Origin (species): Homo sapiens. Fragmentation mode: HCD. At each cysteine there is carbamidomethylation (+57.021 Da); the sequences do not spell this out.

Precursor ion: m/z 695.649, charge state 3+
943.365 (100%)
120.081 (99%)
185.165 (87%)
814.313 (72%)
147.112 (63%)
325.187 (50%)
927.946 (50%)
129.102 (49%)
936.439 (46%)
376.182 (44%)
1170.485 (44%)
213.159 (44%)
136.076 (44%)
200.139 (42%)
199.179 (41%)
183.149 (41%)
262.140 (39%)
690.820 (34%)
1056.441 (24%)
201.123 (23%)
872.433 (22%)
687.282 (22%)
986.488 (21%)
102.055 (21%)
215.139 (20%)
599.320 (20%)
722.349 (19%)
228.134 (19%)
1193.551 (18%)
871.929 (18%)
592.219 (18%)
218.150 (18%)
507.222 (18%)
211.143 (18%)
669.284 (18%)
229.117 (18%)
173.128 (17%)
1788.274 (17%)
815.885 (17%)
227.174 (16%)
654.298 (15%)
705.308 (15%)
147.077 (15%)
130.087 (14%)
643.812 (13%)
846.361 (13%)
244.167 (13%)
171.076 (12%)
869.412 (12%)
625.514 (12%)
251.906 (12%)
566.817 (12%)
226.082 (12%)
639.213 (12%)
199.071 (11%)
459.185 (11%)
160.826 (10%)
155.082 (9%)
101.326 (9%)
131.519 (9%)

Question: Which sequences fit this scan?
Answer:
1) SSNSTDLPLNIECFMNDK, high, 99%

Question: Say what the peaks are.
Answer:
943.365 y7
120.081 imm. F
814.313 y6
147.112 y1
325.187 internal-PLN
129.102 y1-H2O
376.182 y3
1170.485 y9
262.140 y2
690.820 y11²⁺
1056.441 y8
687.282 b7-H2O
102.055 imm. E
592.219 b6
507.222 y4
654.298 y5
705.308 b7
147.077 a2
130.087 y1-NH3
459.185 b5-H2O

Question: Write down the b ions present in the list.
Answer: b6 and b7.

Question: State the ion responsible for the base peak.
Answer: The m/z 943.365 peak is y7, meaning the last 7 residues (ECFMNDK), charge 1+.